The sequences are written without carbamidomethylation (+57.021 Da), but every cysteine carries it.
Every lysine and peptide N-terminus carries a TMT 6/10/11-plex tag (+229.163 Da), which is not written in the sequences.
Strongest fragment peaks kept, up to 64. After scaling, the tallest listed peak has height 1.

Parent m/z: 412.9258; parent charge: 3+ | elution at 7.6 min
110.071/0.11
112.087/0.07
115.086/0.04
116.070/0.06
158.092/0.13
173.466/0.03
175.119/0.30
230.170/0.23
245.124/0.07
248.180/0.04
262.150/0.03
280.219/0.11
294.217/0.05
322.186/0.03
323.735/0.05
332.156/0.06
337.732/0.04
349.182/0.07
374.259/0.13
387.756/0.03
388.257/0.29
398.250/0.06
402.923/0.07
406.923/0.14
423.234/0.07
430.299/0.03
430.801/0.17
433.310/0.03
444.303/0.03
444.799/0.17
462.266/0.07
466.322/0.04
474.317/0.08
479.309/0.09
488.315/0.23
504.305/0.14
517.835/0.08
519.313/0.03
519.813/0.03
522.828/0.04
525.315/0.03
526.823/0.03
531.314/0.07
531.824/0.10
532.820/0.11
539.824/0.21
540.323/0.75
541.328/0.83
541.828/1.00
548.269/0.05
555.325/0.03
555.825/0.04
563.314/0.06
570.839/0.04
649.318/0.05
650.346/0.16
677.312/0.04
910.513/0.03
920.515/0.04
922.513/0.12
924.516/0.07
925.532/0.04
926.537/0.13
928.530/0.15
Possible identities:
- KSTISSR | 99%
Calculated mass: 1235.7603 Da | Matched intensity: 30% | Protein match: Histone H2B (CTHT_0048210, G0SAY2) | Position in protein: 100-106 | Organism: Chaetomium thermophilum | Precursor neutral mass: 1235.756 Da
Matched peaks: immonium R-NH3 112.087, y1-NH3 158.092, y1 175.119, cleaved tag 230.170, y2-NH3 245.124, y2 262.150, b1²⁺ 294.217, y3-NH3 332.156, b2²⁺ 337.732, y3 349.182, b3²⁺ 388.257, p-H2O³⁺ 406.923, b4²⁺ 444.799, y4 462.266, b5-H2O²⁺ 479.309, b5²⁺ 488.315, b6-H2O²⁺ 522.828, y5 563.314, y6 650.346

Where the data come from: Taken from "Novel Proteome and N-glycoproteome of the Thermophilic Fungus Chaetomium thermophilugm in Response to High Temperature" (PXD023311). In terms of species, the sample is from Thermochaetoides thermophila. Conditions of this sample: strain: CGMCC 3.17990; material: mycelium; medium: CCM medium; time: 3 days growth; temperature: 30, 50 and 55 °C mixed in one TMT set; fraction: 14. Digested with trypsin. Instrument and fragmentation method: Q Exactive Plus, HCD.